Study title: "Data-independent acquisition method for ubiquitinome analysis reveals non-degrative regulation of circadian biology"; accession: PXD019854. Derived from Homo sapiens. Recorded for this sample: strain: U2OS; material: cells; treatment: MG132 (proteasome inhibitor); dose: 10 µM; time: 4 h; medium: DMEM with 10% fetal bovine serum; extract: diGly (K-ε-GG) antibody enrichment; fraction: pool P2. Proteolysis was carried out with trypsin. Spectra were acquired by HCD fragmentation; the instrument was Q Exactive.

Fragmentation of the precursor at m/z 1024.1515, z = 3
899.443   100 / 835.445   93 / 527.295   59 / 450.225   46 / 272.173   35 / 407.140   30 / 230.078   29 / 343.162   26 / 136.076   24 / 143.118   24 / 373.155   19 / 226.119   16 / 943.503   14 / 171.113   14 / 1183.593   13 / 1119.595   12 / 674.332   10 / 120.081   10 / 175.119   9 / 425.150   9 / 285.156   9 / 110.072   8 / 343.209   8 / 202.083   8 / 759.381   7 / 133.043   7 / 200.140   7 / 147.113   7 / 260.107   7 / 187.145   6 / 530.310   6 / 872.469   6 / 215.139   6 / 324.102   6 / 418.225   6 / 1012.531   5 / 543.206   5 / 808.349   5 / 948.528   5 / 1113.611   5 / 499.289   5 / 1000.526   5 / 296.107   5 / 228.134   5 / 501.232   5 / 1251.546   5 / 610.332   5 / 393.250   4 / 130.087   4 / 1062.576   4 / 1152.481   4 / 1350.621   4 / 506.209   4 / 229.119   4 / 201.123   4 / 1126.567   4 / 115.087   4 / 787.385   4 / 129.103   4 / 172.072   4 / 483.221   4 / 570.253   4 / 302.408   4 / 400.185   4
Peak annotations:
175.119  y1
272.173  y2
343.209  y3
527.295  y5
674.332  y6
899.443  y8
450.225  y8^2
1012.531  y9
1126.567  y10
1183.593  y11
230.078  b2
343.162  b3
400.185  b4
501.232  b5
808.349  b8
1152.481  b11
1251.546  b12
1350.621  b13
610.332  y6-CH4SO
835.445  y8-CH4SO
418.225  y8-CH4SO^2
948.528  y9-CH4SO
1062.576  y10-CH4SO
1119.595  y11-CH4SO
483.221  b5-H2O
570.253  b6-H2O
202.083  a2
143.118  int(IG-CO)
171.113  int(IG)
172.072  int(GN)
187.145  int(TL-CO)
200.140  int(NI-CO)
201.123  int(DI-CO)
215.139  int(TL)
226.119  int(PQ)
228.134  int(NI)
229.119  int(DI)
260.107  int(VC(cam))
285.156  int(LGN)
296.107  int(C(cam)Y-CO)
324.102  int(C(cam)Y)
373.155  int(PQM(ox))
407.140  int(C(cam)YT-H2O)
425.150  int(C(cam)YT)
133.043  imm. C(cam)
136.076  imm. Y
Shortlist:
  NDIGTSGYSQEVVC(cam)YTLGNIPQM(ox)PSAPR (99%)
Modified residues: carbamidomethylation on C14 and oxidation on M23 | Molecular formula: C130H204N36O46S2 | Calculated monoisotopic mass: 3069.4172 Da | Error: +5.0 ppm | Matched intensity: 87% | Bonds covered: 17 of 27 | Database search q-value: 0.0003 | From protein: Fibronectin type III domain-containing protein 3B (FNDC3B, Q53EP0) | Residues: 455-482 | Protein's organism: Homo sapiens | Neutral mass: 3069.433 Da